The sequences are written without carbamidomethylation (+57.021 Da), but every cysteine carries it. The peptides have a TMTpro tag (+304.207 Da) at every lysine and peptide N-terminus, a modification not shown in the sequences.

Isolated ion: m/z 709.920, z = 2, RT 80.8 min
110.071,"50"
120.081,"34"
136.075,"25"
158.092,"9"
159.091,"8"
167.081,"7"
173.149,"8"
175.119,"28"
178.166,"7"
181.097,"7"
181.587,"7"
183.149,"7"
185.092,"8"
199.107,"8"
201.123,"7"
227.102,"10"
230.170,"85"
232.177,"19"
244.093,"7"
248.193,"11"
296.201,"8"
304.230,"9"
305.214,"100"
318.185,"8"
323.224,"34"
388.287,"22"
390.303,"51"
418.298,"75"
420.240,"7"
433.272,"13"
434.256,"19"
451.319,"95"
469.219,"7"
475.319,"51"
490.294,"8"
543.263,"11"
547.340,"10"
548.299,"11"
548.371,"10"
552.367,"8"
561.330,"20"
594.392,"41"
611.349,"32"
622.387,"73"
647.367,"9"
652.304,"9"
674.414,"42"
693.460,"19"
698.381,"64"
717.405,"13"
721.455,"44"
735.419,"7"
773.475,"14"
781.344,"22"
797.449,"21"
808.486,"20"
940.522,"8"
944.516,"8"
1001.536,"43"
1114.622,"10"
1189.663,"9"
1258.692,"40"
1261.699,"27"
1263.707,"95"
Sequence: LGFVSCK
Reliability: 99%
Modified residues: only the fixed ones
Calculated monoisotopic mass: 1417.8249 Da
Intensity explained: 48%
Residues the ladder does not order: none
Assignments: 120.081 [imm(F)]; 305.214 [cleaved tag]; 390.303 [a(1)]; 418.298 [b(1)]; 451.319 [y(1)]; 475.319 [b(2)]; 594.392 [a(3)]; 611.349 [y(2)]; 622.387 [b(3)]; 693.460 [a(4)]; 698.381 [y(3)]; 721.455 [b(4)]; 797.449 [y(4)]; 808.486 [b(5)]; 944.516 [y(5)]; 1001.536 [y(6)]

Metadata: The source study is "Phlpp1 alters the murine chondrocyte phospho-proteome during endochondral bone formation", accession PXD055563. The sample originates from Mus musculus. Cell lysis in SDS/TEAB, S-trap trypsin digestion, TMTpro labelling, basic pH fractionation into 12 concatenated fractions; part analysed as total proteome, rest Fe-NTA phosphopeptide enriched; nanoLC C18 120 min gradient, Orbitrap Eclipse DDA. Recorded for this sample: material: chondrocytes; extract: total protein (unenriched); fraction: 10. Proteolysis was carried out with trypsin.